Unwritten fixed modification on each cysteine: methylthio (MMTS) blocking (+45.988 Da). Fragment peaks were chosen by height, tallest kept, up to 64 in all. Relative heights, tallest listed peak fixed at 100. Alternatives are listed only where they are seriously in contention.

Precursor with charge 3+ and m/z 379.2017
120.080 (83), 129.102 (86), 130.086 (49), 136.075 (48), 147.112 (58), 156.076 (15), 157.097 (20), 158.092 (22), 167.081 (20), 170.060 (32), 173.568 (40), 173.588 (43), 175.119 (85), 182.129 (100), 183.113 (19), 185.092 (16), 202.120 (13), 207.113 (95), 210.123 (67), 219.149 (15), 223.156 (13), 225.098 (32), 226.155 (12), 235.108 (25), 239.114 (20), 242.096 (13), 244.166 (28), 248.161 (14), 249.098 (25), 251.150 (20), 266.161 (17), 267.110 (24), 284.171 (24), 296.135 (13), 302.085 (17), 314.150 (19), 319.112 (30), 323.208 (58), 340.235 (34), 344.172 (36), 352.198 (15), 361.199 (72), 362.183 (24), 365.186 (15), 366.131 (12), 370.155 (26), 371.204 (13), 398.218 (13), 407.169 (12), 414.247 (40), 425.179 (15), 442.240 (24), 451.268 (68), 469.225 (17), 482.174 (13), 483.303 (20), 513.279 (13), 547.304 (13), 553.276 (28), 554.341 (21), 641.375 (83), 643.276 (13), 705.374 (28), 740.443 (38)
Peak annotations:
m/z 147.112: y1
m/z 244.166: y2
m/z 547.304: y4
m/z 705.374: y6
m/z 185.092: b2
m/z 129.102: y1-H2O
m/z 130.086: y1-NH3
m/z 226.155: y2-H2O
m/z 483.303: y4-CH4SO
m/z 554.341: y5-CH4SO
m/z 641.375: y6-CH4SO
m/z 740.443: y7-CH4SO
m/z 167.081: b2-H2O
m/z 314.150: b3-H2O
m/z 157.097: a2
m/z 120.080: Imm-F
Putative IDs: {"PSFVSAM[Oxidation]RPK": "75%"}
Measured neutral mass: 1134.583 Da

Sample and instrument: organism=Mus musculus. Sample details: material: lacrimal gland; strain: NOR/LtJ (NOD-derived); health: Sjögren's disease model (dry eye); time: 38 weeks of age; extract: urea lysate, S-Trap tryptic digest. The protease used was trypsin. MS2 spectra: HCD, acquired on Orbitrap Fusion ETD.